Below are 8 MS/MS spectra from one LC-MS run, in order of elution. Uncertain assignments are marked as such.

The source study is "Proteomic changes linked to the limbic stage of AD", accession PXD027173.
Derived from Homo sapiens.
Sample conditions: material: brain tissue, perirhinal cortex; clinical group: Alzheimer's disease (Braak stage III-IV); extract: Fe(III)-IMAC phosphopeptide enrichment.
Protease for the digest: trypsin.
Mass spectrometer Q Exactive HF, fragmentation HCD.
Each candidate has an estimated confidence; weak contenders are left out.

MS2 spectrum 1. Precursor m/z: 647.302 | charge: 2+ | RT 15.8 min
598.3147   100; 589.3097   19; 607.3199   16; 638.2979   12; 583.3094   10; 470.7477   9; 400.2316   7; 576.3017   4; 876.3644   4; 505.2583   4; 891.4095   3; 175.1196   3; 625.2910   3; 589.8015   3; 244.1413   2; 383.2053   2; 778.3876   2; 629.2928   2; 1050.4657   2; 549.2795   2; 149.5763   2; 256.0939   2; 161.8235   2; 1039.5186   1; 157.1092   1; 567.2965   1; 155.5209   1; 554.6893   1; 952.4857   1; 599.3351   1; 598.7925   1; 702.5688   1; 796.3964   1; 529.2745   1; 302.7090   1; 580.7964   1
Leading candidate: RSPTSS(+79.97)PTPQR
ID confidence: fair, 80%
Competing matches: RSPTSSPT(+79.97)PQR [speculative, 15%]
Peak assignments, taking the likeliest candidate: {"prec-H3PO4²⁺": 598.3147, "prec-H2O²⁺": 638.2979, "y3": 400.2316, "b8-H2O": 876.3644, "y1": 175.1196, "b2": 244.1413, "y3-NH3": 383.2053, "y9": 1050.4657, "y10-H3PO4": 1039.5186, "y1-H2O": 157.1092, "y9-H3PO4": 952.4857, "b8-H3PO4": 796.3964, "b5": 529.2745}

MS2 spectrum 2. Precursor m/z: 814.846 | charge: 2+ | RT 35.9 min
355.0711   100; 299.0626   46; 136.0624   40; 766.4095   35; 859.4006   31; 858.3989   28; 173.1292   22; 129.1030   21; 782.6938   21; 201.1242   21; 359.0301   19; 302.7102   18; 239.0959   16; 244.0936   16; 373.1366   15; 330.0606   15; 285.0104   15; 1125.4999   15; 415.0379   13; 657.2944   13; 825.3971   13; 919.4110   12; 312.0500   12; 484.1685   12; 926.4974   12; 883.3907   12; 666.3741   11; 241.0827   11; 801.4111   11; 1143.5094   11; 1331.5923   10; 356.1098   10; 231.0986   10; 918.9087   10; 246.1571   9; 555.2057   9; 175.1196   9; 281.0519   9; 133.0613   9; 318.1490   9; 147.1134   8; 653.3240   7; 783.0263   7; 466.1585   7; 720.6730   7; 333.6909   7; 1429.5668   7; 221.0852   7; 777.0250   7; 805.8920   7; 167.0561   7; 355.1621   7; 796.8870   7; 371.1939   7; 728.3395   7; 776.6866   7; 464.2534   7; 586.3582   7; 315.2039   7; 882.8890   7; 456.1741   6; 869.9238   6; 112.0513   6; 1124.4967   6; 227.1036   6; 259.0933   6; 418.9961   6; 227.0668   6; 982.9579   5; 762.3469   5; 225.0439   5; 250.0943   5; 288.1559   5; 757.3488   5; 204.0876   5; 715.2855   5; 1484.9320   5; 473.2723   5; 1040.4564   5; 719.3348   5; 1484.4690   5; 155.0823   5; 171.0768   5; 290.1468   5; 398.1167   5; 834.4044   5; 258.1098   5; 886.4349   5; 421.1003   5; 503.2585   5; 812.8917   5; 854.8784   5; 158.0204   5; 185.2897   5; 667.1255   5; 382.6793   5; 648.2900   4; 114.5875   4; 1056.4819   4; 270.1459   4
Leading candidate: TVSTSS(+79.97)QPEENVDR
ID confidence: tentative, 45%
Competing matches: TVSTS(+79.97)SQPEENVDR [speculative, 25%]; TVST(+79.97)SSQPEENVDR [speculative, 15%]
Peak assignments, taking the likeliest candidate: {"y7": 858.3989, "a2": 173.1292, "b2": 201.1242, "y1": 175.1196, "b4-H2O": 371.1939, "b3": 288.1559, "y2": 290.1468, "y4": 503.2585, "b3-H2O": 270.1459}

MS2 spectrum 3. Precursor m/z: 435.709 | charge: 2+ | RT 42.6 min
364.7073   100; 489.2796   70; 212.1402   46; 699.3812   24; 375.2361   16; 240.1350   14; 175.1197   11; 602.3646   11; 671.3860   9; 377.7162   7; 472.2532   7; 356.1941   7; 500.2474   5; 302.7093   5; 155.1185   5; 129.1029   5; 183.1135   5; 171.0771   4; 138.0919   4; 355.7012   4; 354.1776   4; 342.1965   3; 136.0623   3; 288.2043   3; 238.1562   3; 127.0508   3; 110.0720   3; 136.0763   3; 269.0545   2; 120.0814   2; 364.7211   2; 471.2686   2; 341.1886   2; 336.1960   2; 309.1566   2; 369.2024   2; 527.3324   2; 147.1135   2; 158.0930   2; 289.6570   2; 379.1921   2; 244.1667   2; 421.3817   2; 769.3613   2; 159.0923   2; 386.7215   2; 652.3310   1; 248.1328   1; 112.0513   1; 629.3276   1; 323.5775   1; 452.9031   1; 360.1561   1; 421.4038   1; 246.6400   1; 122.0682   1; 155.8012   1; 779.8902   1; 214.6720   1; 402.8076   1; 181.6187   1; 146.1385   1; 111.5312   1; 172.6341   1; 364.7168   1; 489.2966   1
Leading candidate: TS(+79.97)INSLR
ID confidence: firm, 98%
PTMs: phosphorylation on S2
Cleavages seen: 6 of 6
Order taken from the database: none
Peak assignments: {"y4": 489.2796, "y3": 375.2361, "y1": 175.1197, "y5": 602.3646, "y6-H3PO4": 671.3860, "y4-NH3": 472.2532, "b2-H3PO4": 171.0771, "y2": 288.2043, "b2": 269.0545, "y4-H2O": 471.2686, "y6-H3PO4²⁺": 336.1960, "y1-NH3": 158.0930, "y6": 769.3613, "prec-H3PO4²⁺": 386.7215}

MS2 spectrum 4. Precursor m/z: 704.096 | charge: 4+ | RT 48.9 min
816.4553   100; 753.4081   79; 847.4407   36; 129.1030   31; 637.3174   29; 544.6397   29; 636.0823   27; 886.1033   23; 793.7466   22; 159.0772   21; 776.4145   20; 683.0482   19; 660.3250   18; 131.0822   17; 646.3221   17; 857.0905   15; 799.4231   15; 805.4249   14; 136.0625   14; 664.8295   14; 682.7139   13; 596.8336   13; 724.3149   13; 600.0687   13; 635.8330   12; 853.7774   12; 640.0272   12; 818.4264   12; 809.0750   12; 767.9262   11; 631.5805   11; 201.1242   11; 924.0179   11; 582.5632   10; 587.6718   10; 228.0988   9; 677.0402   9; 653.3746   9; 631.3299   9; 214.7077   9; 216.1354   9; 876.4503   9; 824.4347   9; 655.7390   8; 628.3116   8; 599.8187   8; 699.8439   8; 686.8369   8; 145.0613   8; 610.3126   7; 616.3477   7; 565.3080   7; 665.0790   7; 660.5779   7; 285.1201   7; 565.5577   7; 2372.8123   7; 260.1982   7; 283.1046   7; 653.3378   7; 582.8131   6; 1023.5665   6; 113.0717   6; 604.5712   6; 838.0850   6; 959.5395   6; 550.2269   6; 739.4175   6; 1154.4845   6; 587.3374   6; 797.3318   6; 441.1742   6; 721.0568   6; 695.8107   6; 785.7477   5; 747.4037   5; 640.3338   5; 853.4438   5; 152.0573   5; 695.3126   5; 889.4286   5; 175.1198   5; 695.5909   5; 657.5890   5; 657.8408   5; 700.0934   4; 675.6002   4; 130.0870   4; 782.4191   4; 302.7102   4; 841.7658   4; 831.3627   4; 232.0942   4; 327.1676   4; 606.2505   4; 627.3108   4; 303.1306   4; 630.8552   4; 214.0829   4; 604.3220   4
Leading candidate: ASSGSS(+79.97)PNQASKPGATLASQPRPPVQGR
ID confidence: fair, 70%
Competing matches: ASSGS(+79.97)SPNQASKPGATLASQPRPPVQGR [speculative, 15%]; ASS(+79.97)GSSPNQASKPGATLASQPRPPVQGR [speculative, 5%]
Peak assignments, taking the likeliest candidate: {"y16²⁺": 816.4553, "y16³⁺": 544.6397, "b2": 159.0772, "y20³⁺+i": 683.0482, "a2": 131.0822, "y20³⁺": 682.7139, "y11²⁺": 596.8336, "y19³⁺": 640.0272, "y15²⁺": 767.9262, "y18²⁺": 924.0179, "y17³⁺+i": 587.6718, "b3-H2O": 228.0988, "y6": 653.3746, "prec-NH3⁴⁺": 699.8439, "y18³⁺": 616.3477, "b4-H2O": 285.1201, "y20²⁺": 1023.5665, "y19²⁺": 959.5395, "y14²⁺": 739.4175, "y17³⁺": 587.3374, "y1": 175.1198, "prec-NH3⁴⁺+i": 700.0934, "SSG internal": 232.0942, "PGAT internal": 327.1676, "b4": 303.1306, "SSG-H2O internal": 214.0829}

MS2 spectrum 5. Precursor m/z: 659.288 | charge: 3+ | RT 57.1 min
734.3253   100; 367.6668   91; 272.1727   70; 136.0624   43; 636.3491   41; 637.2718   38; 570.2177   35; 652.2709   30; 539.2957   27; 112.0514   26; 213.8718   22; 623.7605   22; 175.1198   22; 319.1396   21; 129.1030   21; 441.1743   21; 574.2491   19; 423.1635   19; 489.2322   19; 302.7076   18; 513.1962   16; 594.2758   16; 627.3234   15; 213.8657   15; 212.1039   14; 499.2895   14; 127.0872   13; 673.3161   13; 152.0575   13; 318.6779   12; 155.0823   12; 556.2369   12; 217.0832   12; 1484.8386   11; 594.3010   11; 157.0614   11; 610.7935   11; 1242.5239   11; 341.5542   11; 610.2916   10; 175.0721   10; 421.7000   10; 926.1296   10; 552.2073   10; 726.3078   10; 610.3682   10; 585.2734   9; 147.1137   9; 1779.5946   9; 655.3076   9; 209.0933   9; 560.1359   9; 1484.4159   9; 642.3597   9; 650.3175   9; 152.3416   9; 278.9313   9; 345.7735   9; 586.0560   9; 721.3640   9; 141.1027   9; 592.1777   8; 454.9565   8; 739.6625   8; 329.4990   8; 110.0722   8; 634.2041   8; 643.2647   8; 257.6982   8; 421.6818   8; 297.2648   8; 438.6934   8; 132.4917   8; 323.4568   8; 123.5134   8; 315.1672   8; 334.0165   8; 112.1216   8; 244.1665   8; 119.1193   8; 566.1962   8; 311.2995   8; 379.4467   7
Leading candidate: SSEGGVGVGPGGGDEPPTS(+79.97)PR
ID confidence: good, 85%
PTMs: phosphorylation on S19
Cleavages seen: 8 of 20
Order taken from the database: E3-G7, P10-E15, P17-S19
Peak assignments: {"y6": 734.3253, "y6²⁺": 367.6668, "y2": 272.1727, "y6-H3PO4": 636.3491, "y5": 637.2718, "y13²⁺": 652.2709, "y5-H3PO4": 539.2957, "y12²⁺": 623.7605, "y1": 175.1198, "y5²⁺": 319.1396, "b7": 574.2491, "PGGGDE internal": 513.1962, "GPG internal": 212.1039, "GP-CO internal": 127.0872, "b8": 673.3161, "y6-H3PO4²⁺": 318.6779, "GP internal": 155.0823, "b7-H2O": 556.2369, "SE internal": 217.0832, "b2-H2O": 157.0614, "b15": 1242.5239, "b2": 175.0721, "b8-H2O": 655.3076, "y13-H2O²⁺": 643.2647}

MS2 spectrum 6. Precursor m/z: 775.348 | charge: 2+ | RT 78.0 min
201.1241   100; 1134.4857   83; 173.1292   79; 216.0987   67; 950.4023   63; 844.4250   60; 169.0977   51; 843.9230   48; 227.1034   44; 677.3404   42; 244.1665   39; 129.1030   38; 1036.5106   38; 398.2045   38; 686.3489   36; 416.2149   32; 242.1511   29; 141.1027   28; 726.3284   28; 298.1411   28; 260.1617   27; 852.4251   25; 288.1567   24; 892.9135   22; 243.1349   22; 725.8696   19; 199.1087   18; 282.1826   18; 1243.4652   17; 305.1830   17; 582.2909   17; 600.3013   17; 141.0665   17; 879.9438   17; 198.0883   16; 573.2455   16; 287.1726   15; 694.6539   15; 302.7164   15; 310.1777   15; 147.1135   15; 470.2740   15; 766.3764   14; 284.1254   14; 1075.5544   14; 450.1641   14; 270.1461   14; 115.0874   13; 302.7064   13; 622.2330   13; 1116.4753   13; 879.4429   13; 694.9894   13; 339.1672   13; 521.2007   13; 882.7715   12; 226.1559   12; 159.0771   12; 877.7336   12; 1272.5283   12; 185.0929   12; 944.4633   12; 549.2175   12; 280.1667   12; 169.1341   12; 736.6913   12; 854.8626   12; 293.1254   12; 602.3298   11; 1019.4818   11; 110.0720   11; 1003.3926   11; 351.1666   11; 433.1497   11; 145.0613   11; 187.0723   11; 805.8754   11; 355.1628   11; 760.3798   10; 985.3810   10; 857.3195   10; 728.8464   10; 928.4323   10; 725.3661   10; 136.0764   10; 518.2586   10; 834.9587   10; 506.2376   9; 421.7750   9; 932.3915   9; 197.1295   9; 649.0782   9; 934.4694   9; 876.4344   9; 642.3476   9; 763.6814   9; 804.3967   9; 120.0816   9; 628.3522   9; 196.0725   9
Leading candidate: SLSQPSPS(+79.97)PAGGGSQL
ID confidence: good, 90%
PTMs: phosphorylation on S8
Cleavages seen: 7 of 15
Order taken from the database: S1-L2, P5-S6, P7-S8, P9-A10, G11-S14, Q15-L16
Peak assignments: {"b2": 201.1241, "y12": 1134.4857, "a2": 173.1292, "y10": 950.4023, "y12-H3PO4": 1036.5106, "b4-H2O": 398.2045, "y8": 686.3489, "b4": 416.2149, "y2-H2O": 242.1511, "y2": 260.1617, "y10-H3PO4": 852.4251, "b3": 288.1567, "y2-NH3": 243.1349, "b6-H2O": 582.2909, "b6": 600.3013, "b8-H3PO4": 766.3764, "b3-H2O": 270.1461, "y12-H2O": 1116.4753, "b14-H2O": 1272.5283, "PS(+79.97)PA internal": 433.1497, "y6": 518.2586, "y10-H2O": 932.3915, "b10-H3PO4": 934.4694}

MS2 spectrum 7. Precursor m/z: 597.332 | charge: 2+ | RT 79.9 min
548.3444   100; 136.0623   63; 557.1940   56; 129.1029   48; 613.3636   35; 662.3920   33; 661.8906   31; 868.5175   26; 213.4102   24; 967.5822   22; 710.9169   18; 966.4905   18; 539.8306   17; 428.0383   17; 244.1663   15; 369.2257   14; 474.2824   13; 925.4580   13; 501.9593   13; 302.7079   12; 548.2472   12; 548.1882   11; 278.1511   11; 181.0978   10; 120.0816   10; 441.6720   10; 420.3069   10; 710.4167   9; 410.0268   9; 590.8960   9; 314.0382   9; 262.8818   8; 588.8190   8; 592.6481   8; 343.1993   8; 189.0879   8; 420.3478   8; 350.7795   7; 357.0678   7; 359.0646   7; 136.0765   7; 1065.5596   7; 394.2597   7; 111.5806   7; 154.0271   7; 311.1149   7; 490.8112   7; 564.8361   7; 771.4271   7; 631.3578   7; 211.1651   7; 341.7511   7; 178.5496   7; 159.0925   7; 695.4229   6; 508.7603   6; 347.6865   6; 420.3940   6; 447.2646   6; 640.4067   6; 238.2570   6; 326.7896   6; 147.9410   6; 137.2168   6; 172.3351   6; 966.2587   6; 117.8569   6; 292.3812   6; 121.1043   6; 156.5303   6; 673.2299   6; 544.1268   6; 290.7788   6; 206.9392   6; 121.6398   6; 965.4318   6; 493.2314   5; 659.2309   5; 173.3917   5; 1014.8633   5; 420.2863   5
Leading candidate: KVDLTLLS(+79.97)PK
ID confidence: good, 85%
Competing matches: KVDLT(+79.97)LLSPK [speculative, 10%]
PTMs: phosphorylation on S8
Cleavages seen: 4 of 9
Order taken from the database: L4-S8, P9-K10
Peak assignments, taking the likeliest candidate: {"prec-H3PO4²⁺": 548.3444, "y1-H2O": 129.1029, "y8-H3PO4": 868.5175, "y9-H3PO4": 967.5822, "y8": 966.4905, "y2": 244.1663, "prec-NH3²⁺": 588.8190, "b3": 343.1993, "y9": 1065.5596, "y6-H3PO4": 640.4067}

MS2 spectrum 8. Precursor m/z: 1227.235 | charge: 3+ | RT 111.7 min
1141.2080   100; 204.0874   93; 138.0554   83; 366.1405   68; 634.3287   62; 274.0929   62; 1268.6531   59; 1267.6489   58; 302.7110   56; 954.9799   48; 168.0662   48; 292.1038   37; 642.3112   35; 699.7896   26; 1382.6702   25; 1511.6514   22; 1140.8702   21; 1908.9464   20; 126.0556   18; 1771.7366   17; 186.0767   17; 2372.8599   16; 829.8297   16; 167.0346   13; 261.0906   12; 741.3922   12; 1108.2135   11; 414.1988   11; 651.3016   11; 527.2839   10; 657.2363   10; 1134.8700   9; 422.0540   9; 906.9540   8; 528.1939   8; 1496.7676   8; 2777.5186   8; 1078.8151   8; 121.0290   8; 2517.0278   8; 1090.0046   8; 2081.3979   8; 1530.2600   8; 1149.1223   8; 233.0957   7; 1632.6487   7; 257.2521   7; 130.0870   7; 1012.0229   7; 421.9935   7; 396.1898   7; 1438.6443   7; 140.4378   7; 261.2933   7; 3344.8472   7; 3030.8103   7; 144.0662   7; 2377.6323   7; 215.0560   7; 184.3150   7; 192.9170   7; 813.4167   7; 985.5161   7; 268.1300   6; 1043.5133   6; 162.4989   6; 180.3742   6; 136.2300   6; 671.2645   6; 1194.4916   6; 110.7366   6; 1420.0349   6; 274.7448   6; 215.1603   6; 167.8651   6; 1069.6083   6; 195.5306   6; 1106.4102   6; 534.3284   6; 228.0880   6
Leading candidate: MEPPS(+79.97)PTQEGGPGQNALPSTQLDPGGALMAHESGLK
ID confidence: tentative, 50%
Competing matches: MEPPSPT(+79.97)QEGGPGQNALPSTQLDPGGALMAHESGLK [speculative, 5%]
Peak assignments, taking the likeliest candidate: {"y13²⁺": 634.3287, "y13+i": 1268.6531, "y13": 1267.6489, "y19²⁺": 954.9799, "y14": 1382.6702, "y19": 1908.9464, "b17": 1771.7366, "b2": 261.0906, "y7": 741.3922, "a2": 233.0957, "y1-NH3": 130.0870, "y9": 985.5161}